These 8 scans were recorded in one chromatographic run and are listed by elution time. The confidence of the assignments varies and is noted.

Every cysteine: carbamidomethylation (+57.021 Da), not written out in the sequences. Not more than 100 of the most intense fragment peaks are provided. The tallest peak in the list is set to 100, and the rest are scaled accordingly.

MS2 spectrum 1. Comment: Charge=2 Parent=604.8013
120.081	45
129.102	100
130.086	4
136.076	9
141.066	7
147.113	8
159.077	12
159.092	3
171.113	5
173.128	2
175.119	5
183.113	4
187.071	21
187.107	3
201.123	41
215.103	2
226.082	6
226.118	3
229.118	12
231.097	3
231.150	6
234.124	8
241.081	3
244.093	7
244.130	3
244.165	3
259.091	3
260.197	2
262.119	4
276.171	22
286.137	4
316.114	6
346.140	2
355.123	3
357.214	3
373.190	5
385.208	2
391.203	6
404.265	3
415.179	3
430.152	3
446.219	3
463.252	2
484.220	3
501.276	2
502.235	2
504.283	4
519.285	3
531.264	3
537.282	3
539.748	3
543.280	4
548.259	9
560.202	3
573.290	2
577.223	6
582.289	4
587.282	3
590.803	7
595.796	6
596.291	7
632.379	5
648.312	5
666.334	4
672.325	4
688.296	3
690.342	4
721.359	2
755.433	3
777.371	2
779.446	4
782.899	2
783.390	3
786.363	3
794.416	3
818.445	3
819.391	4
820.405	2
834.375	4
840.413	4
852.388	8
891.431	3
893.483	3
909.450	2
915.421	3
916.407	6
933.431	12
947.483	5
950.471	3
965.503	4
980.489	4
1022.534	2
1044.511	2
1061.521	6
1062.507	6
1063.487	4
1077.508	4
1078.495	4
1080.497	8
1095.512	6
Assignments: nothing assigned
Candidate: unidentified
Precursor neutral mass: 1207.588 Da

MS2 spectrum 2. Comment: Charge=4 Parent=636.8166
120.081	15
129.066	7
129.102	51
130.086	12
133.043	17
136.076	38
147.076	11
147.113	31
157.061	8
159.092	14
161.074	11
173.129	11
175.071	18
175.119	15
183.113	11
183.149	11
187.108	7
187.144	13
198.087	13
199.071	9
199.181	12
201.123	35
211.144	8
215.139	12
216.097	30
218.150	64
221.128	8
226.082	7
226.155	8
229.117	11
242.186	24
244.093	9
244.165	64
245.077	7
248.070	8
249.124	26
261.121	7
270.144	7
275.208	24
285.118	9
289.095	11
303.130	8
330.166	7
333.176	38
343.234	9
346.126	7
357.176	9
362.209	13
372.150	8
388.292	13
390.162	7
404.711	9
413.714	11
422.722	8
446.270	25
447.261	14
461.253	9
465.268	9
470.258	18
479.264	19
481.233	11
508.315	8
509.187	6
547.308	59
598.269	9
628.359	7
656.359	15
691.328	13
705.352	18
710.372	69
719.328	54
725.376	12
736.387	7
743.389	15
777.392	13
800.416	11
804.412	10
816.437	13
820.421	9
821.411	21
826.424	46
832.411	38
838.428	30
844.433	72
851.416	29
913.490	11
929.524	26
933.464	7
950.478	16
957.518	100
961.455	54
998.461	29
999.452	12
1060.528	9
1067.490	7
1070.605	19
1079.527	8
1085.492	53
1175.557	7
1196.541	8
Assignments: 147.113: y1 +K, 218.150: y2 +A, 333.176: y3 +D, 547.308: y5 +TL, 710.372: y6 +Y, 838.428: y7 +Q, 998.461: y8 +C, 1085.492: y9 +S, 656.359: b6, 743.389: b7 +S, 844.433: b8 +T, 422.722: b8++, 957.518: b9 +L, 479.264: b9++, 1070.605: b10 +I, 129.102: y1-H2O, 130.086: y1-NH3, 201.123: y2-NH3, 820.421: y7-H2O, 821.411: y7-NH3, 1067.490: y9-H2O, 598.269: y10-H2O++, 725.376: b7-H2O, 826.424: b8-H2O, 413.714: b8-H2O++, 470.258: b9-H2O++, 161.074: a2, 628.359: a6, 816.437: a8, 929.524: a9, 147.076: int SS-CO, 157.061: int SS-H2O, 175.071: int SS, 183.149: int PL-CO, 187.144: int TL-CO, 198.087: int SQ-H2O, 211.144: int PL, 215.139: int TL, 216.097: int SQ, 229.117: int LD, 248.070: int SC, 285.118: int SSQ-H2O, 289.095: int CQ, 303.130: int SSQ, 330.166: int TLD, 390.162: int SSSQ, 133.043: imm(C(cam)), 136.076: imm(Y)
Candidate: GMTRPLSTLISSSQSCQYTLDAK 99%
PTMs: only the fixed ones; Matched intensity: 60%; Precursor neutral mass: 2543.237 Da

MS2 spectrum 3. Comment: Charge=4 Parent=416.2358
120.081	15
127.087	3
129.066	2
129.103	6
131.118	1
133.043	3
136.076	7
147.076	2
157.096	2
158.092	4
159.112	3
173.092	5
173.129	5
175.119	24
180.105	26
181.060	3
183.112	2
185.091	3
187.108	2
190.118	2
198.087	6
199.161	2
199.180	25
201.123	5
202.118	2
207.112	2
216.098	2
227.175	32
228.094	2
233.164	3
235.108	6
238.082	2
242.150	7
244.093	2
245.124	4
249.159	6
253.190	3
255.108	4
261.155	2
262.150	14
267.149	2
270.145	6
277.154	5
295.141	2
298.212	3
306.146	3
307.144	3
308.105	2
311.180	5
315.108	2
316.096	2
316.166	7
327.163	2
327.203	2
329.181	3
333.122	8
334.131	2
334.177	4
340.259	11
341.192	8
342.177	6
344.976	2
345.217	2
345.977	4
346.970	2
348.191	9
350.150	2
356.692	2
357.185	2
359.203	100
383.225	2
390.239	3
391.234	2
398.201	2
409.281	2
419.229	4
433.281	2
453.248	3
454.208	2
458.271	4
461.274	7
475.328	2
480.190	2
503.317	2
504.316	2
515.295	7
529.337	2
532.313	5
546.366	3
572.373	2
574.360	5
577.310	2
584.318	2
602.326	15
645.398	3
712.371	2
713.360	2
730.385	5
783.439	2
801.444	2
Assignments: 175.119: y1 +R, 262.150: y2 +S, 359.203: y3 +P, 180.105: y3++, 458.271: y4 +V, 515.295: y5 +G, 602.326: y6 +S, 730.385: y7 +Q, 227.175: b2 +LL, 340.259: b3 +I, 503.317: b4 +Y, 574.360: b5 +A, 645.398: b6 +A, 158.092: y1-NH3, 245.124: y2-NH3, 341.192: y3-H2O, 342.177: y3-NH3, 584.318: y6-H2O, 712.371: y7-H2O, 713.360: y7-NH3, 356.692: y7-H2O++, 357.185: y7-NH3++, 801.444: b8-H2O, 199.180: a2, 475.328: a4, 546.366: a5, 129.103: int GV-CO, 157.096: int GV, 173.129: int SL-CO, 183.112: int SL-H2O, 185.091: int PS, 198.087: int QS-H2O, 201.123: int SL, 207.112: int YA-CO, 216.098: int QS, 235.108: int YA, 242.150: int LQ, 249.159: int IY-CO, 277.154: int IY, 306.146: int YAA, 329.181: int SLQ, 348.191: int IYA, 390.239: int LIY, 419.229: int IYAA, 461.274: int LIYA, 136.076: imm(Y)
Candidate: LLIYAASSLQSGVPSR 99%
PTMs: none; Matched intensity: 73%; Precursor neutral mass: 1660.914 Da

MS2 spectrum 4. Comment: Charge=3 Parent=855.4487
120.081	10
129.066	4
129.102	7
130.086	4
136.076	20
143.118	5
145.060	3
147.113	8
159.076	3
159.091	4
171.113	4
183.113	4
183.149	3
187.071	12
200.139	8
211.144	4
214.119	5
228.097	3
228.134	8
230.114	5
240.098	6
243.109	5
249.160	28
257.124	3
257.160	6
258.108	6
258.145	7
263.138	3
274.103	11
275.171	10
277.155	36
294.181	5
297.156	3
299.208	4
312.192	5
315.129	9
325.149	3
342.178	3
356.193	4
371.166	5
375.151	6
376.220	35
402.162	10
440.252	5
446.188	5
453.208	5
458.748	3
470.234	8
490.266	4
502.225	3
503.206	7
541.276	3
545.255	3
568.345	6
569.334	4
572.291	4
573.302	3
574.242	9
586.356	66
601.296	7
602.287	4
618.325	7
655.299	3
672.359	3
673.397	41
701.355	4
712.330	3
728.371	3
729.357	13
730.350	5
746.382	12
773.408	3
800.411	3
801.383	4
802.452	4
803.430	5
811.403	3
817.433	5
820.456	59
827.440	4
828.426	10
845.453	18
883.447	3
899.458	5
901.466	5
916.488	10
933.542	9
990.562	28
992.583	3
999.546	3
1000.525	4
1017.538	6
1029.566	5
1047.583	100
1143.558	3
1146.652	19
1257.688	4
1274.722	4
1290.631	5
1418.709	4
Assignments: 147.113: y1 +K, 275.171: y2 +Q, 586.356: y5 +PLT, 820.456: y7 +FS, 933.542: y8 +I, 990.562: y9 +G, 1047.583: y10 +G, 1146.652: y11 +V, 1274.722: y12 +Q, 277.155: b2 +LY, 376.220: b3 +V, 490.266: b4 +N, 618.325: b6 +GA, 746.382: b7 +Q, 845.453: b8 +V, 916.488: b9 +A, 1017.538: b10 +T, 1290.631: b13 +SGE, 129.102: y1-H2O, 130.086: y1-NH3, 257.160: y2-H2O, 258.145: y2-NH3, 568.345: y5-H2O, 569.334: y5-NH3, 802.452: y7-H2O, 803.430: y7-NH3, 1029.566: y10-H2O, 1257.688: y12-NH3, 901.466: y18-NH3++, 601.296: b6-NH3, 728.371: b7-H2O, 729.357: b7-NH3, 827.440: b8-H2O, 828.426: b8-NH3, 899.458: b9-NH3, 249.160: a2, 129.066: int GA, 143.118: int VA-CO, 145.060: int SG, 159.076: int GE-CO, 171.113: int VA, 183.149: int PL-CO, 187.071: int GE, 200.139: int QV-CO, 211.144: int PL, 214.119: int VN, 228.134: int QV, 230.114: int TQ, 240.098: int EQ-H2O, 243.109: int NGA, 257.124: int GAQ, 258.108: int EQ, 263.138: int YV, 274.103: int SGE, 294.181: int PLT-H2O, 312.192: int PLT, 315.129: int GEQ, 342.178: int VNGA, 356.193: int GAQV, 371.166: int NGAQ, 375.151: int TSGE, 402.162: int SGEQ, 440.252: int PLTQ, 120.081: imm(F), 136.076: imm(Y)
Candidate: LYVNGAQVATSGEQVGGIFSPLTQK 99%
PTMs: none; Matched intensity: 80%; Precursor neutral mass: 2563.324 Da

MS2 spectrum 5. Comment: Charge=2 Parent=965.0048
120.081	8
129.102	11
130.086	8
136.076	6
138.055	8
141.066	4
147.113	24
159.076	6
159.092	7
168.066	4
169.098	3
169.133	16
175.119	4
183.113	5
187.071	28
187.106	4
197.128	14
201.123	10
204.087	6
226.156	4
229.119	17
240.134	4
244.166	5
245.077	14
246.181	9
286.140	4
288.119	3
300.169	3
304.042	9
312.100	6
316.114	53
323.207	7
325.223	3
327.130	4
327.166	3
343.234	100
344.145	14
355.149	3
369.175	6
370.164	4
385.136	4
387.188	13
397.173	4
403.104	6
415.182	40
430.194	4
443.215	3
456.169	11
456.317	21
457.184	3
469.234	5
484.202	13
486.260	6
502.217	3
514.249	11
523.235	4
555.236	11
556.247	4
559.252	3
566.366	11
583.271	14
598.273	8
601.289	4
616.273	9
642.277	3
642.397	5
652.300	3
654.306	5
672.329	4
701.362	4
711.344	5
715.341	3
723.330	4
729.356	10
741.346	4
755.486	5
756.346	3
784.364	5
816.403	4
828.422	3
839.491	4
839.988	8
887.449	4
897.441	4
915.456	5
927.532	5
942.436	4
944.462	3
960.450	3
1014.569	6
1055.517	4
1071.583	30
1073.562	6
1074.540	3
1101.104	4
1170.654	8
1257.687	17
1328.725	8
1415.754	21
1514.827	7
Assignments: 147.113: y1 +K, 246.181: y2 +V, 343.234: y3 +P, 456.317: y4 +I, 642.397: y5 +W, 755.486: y6 +L, 927.532: y8 +GD, 1014.569: y9 +S, 1071.583: y10 +G, 1170.654: y11 +V, 1257.687: y12 +S, 1328.725: y13 +A, 1415.754: y14 +S, 1514.827: y15 +V, 187.071: b2 +AD, 316.114: b3 +E, 415.182: b4 +V, 514.249: b5 +V, 601.289: b6 +S, 672.329: b7 +A, 915.456: b10 +SVG, 129.102: y1-H2O, 130.086: y1-NH3, 325.223: y3-H2O, 397.173: b4-H2O, 583.271: b6-H2O, 654.306: b7-H2O, 741.346: b8-H2O, 897.441: b10-H2O, 159.076: a2, 288.119: a3, 387.188: a4, 486.260: a5, 887.449: a10, 169.098: int VS-H2O, 169.133: int PV-CO, 187.106: int VS, 197.128: int PV, 201.123: int EV-CO, 229.119: int EV, 245.077: int DE, 286.140: int GDL, 300.169: int LW, 344.145: int DEV, 443.215: int DEVV, 159.092: imm(W)
Candidate: ADEVVSASVGSGDLWIPVK 99%
PTMs: none; Matched intensity: 68%; Precursor neutral mass: 1927.995 Da

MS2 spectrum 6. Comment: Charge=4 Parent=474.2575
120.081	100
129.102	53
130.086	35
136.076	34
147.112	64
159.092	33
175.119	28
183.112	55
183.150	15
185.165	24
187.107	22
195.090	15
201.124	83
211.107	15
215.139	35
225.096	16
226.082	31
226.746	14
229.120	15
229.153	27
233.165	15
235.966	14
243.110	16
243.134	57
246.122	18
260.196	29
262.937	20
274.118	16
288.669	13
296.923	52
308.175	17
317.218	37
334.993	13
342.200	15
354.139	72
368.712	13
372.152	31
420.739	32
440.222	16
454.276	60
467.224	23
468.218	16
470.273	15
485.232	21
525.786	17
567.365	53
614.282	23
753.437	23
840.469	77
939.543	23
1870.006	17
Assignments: 147.112: y1 +K, 260.196: y2 +L, 317.218: y3 +G, 454.276: y4 +H, 567.365: y5 +L, 753.437: y6 +W, 840.469: y7 +S, 420.739: y7++, 939.543: y8 +V, 470.273: y8++, 372.152: b3 +ENQ, 485.232: b4 +L, 614.282: b5 +E, 129.102: y1-H2O, 130.086: y1-NH3, 368.712: y6-NH3++, 525.786: y9-H2O++, 226.082: b2-H2O, 354.139: b3-H2O, 467.224: b4-H2O, 187.107: int VS, 215.139: int LE-CO, 243.110: int NQ, 243.134: int LE, 246.122: int SW-CO, 274.118: int SW, 342.200: int LEV, 159.092: imm(W)
Candidate: ENQLEVLEVSWLHGLK 99%
PTMs: none; Matched intensity: 60%; Precursor neutral mass: 1893.001 Da

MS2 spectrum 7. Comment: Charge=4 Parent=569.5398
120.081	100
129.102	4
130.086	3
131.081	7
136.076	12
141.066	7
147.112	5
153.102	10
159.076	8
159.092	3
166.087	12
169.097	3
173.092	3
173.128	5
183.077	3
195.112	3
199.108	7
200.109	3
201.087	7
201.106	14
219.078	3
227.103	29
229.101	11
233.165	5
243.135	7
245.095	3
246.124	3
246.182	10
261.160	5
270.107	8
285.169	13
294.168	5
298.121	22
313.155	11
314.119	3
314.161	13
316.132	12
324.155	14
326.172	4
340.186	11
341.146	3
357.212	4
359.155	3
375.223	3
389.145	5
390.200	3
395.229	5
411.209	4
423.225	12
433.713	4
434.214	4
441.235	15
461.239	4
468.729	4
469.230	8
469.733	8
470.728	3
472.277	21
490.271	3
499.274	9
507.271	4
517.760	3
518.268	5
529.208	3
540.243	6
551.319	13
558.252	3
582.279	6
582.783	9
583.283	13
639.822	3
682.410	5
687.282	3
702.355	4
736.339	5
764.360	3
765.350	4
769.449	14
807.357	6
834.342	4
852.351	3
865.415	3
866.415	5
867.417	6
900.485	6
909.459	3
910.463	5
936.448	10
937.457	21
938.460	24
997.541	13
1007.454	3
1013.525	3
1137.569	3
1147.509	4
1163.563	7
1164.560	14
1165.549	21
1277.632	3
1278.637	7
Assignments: 147.112: y1 +K, 246.182: y2 +V, 375.223: y3 +E, 472.277: y4 +P, 285.169: y5++ +P, 682.410: y6 +I, 769.449: y7 +S, 900.485: y8 +M, 997.541: y9 +P, 499.274: y9++, 159.076: b2 +GT, 359.155: b4 +EA, 558.252: b7 +AGA, 852.351: b9 +M[Oxidation]F, 129.102: y1-H2O, 130.086: y1-NH3, 357.212: y3-H2O, 551.319: y5-H2O, 490.271: y9-H2O++, 141.066: b2-H2O, 270.107: b3-H2O, 341.146: b4-H2O, 540.243: b7-H2O, 687.282: b8-H2O, 834.342: b9-H2O, 1147.509: b12-H2O, 131.081: a2, 298.121: int PMS-H2O, 316.132: int PMS, 324.155: int PPE, 326.172: int PEV, 390.200: int FLE, 395.229: int SIPP, 423.225: int PPEV, 461.239: int FLEA, 120.081: imm(F)
Candidate: GTEAAGAM[Oxidation]FLEAIPMSIPPEVK 99%
PTMs: oxidation on M8; Matched intensity: 44%; Precursor neutral mass: 2274.130 Da

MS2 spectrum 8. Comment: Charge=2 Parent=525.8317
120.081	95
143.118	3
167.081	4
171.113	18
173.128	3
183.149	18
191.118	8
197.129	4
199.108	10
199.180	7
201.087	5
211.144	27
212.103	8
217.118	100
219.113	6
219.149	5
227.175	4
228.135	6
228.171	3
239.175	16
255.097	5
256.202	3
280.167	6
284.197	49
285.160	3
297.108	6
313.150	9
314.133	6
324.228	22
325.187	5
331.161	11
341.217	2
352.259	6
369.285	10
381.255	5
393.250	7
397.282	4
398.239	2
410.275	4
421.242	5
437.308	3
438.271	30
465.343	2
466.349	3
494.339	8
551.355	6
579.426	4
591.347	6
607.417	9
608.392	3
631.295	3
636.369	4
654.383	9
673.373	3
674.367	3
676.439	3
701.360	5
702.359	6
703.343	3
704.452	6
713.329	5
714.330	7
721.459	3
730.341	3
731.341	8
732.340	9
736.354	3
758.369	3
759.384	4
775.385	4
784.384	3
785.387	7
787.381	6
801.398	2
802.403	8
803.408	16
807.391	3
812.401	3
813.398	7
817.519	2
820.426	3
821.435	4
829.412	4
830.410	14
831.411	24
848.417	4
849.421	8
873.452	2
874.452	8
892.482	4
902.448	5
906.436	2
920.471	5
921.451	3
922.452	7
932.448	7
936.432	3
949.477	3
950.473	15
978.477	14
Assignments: 217.118: y2 +PT, 331.161: y3 +N, 654.383: y6 +PLL, 171.113: b2 +IG, 284.197: b3 +L, 397.282: b4 +L, 607.417: b6 +PL, 199.108: y2-H2O, 313.150: y3-H2O, 314.133: y3-NH3, 636.369: y6-H2O, 817.519: b8-NH3, 143.118: a2, 256.202: a3, 369.285: a4, 579.426: a6, 324.228: int LLP, 325.187: int LNP, 341.217: int LLN, 438.271: int PLLN
Candidate: IGLLPLLNPT 99%
PTMs: none; Matched intensity: 35%; Precursor neutral mass: 1049.649 Da

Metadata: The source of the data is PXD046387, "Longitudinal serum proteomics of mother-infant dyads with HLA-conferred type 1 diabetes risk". The sample was taken from Homo sapiens. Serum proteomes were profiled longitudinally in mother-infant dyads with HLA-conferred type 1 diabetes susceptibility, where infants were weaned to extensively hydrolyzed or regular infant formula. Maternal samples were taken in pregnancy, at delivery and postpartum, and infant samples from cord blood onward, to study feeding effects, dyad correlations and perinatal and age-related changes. Sample conditions: material: serum; clinical group: HLA-conferred type 1 diabetes risk; time: time of delivery. Digestion was done with trypsin. Instrument used: Q Exactive HF. Fragmentation used: HCD.